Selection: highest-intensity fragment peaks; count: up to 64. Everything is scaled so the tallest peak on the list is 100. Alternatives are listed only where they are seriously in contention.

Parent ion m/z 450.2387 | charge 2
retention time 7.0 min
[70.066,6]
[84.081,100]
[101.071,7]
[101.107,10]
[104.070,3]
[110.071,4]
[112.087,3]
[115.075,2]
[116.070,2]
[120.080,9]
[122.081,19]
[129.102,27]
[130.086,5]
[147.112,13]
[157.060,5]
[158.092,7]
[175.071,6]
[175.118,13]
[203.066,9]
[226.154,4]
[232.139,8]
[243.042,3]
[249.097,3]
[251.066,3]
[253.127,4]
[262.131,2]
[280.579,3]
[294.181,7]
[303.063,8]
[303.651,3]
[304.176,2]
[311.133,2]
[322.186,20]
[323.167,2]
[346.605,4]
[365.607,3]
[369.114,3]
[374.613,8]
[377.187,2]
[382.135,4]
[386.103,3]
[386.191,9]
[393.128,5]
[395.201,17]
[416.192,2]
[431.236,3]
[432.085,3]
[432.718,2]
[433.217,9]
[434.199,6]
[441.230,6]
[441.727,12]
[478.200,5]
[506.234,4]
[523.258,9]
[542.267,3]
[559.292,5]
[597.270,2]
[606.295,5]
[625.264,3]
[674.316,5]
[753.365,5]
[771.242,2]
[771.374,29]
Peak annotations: 84.081 -> imm. K-NH3 | 771.374 -> y6 | 129.102 -> y1-H2O | 147.112 -> y1 | 441.727 -> prec-NH3++ | 101.107 -> a1 | 120.080 -> imm. F | 386.191 -> y6++ | 294.181 -> y2 | 101.071 -> imm. Q | 70.066 -> imm. P | 441.230 -> prec-H2O++ | 130.086 -> y1-NH3 | 674.316 -> y5 | 606.295 -> b5 | 478.200 -> internal PDQH | 753.365 -> b6 | 559.292 -> y4 | 226.154 -> b2 | 110.071 -> imm. H | 431.236 -> y3 | 303.651 -> b5++ | 542.267 -> y4-NH3 | 323.167 -> b3-H2O | 377.187 -> b6++
Interpretation: KPDQHFK
Confidence: near certain, 99%
Formula: C41H62N12O11
Calculated monoisotopic mass: 898.4661 Da
Precursor error: -3.6 ppm
Share of listed intensity explained: 57%
Measured neutral mass: 898.463 Da

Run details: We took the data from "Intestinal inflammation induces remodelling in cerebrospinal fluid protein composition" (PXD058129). The sample was obtained from Mus musculus. The sample: material: cerebrospinal fluid; extract: ENRICH-iST bead enrichment. Cleavage enzyme: trypsin. Measured on Q Exactive.